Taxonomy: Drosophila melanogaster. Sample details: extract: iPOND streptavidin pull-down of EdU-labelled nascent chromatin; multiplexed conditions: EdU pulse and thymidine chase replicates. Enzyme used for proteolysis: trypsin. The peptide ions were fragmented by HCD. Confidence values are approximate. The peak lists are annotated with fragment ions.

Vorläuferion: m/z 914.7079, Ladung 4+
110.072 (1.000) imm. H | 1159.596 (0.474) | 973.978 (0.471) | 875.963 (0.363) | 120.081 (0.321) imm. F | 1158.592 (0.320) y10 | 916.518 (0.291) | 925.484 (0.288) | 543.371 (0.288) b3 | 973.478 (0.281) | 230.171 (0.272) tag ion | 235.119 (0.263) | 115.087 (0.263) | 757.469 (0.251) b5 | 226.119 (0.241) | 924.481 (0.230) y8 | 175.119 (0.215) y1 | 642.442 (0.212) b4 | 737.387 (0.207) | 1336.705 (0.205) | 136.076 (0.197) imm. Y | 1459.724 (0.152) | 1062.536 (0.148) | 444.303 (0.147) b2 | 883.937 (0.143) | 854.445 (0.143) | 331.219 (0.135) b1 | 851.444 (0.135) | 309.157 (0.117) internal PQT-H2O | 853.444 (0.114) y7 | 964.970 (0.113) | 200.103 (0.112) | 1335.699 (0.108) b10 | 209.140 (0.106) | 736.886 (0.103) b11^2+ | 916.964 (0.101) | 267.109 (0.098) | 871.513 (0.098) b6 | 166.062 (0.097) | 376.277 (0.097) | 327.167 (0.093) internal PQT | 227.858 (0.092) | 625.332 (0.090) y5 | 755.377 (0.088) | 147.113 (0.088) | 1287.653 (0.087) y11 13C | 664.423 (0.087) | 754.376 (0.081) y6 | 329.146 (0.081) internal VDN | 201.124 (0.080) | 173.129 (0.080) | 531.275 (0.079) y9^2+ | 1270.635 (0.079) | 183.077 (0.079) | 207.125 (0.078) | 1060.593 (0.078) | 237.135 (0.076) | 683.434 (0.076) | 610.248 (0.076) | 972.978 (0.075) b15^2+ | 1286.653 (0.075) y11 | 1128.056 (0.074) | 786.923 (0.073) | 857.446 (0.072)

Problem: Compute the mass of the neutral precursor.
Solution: From (m/z − 1.00728) × 4 we get 3654.802 Da.

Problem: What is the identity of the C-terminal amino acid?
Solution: R = arginine.

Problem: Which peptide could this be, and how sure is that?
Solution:
1. [+229.1629]-TIVVDNTSFEHVEEDPQTVQPHAVEYVTSR - high

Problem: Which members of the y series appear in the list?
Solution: y1, y5, y6, y7, y8, y9, y10 and y11.

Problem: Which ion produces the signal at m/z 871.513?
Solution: The peak at m/z 871.513 is the ion b6, which here means the first 6 residues (TIVVDN), charge 1+.

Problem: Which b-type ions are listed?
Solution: b1, b2, b3, b4, b5, b6, b10, b11 and b15.

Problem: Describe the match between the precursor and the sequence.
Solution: m/z (calc) = 914.7074; error = +0.6 ppm.